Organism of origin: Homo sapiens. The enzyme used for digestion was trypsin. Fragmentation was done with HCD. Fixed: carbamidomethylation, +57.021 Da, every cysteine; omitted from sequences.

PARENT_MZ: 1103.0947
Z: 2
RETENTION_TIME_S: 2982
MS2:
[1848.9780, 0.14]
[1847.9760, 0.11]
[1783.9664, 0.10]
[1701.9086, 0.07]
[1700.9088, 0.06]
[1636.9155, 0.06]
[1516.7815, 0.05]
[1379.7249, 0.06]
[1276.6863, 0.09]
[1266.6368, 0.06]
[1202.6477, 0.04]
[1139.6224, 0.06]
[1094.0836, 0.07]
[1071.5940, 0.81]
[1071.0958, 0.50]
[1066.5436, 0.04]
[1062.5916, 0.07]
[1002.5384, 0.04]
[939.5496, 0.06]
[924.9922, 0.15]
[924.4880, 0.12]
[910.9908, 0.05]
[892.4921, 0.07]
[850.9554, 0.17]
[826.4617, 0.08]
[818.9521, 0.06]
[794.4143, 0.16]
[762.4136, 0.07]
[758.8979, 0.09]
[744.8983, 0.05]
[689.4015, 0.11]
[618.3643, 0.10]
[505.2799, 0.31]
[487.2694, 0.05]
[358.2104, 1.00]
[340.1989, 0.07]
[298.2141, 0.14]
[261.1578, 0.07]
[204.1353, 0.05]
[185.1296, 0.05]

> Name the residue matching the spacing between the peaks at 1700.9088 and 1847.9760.
It works out to 147.0672, which fits phenylalanine (F) (residue mass 147.0684).

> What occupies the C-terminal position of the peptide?
Lysine, i.e. K.

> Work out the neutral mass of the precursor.
The value is 2204.175 Da, the product of (m/z − 1.00728) and 2.

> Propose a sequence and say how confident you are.
LAIIFSHM(+15.99)HAELHALFPGGK (0.99)

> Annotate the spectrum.
m/z 185.1296: b2
m/z 204.1353: y2
m/z 261.1578: y3
m/z 298.2141: b3
m/z 340.1989: y4-H2O
m/z 358.2104: y4
m/z 505.2799: y5
m/z 618.3643: y6
m/z 689.4015: y7
m/z 758.8979: b13++
m/z 794.4143: b14++
m/z 826.4617: y8
m/z 850.9554: b15++
m/z 924.4880: b16++
m/z 924.9922: b16++ iso1
m/z 939.5496: y9
m/z 1071.0958: prec-CH4SO++
m/z 1071.5940: prec-CH4SO++ iso1
m/z 1094.0836: prec-H2O++
m/z 1139.6224: y11
m/z 1266.6368: b11
m/z 1276.6863: y12
m/z 1379.7249: b12
m/z 1516.7815: b13
m/z 1636.9155: b15-CH4SO
m/z 1700.9088: b15
m/z 1701.9086: b15 iso1
m/z 1783.9664: b16-CH4SO
m/z 1847.9760: b16
m/z 1848.9780: b16 iso1

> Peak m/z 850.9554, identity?
m/z: 850.9554 | Ion: b15++ | Description: the first 15 residues (LAIIFSHMHAELHAL), charge 2+

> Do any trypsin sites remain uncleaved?
Count: 0.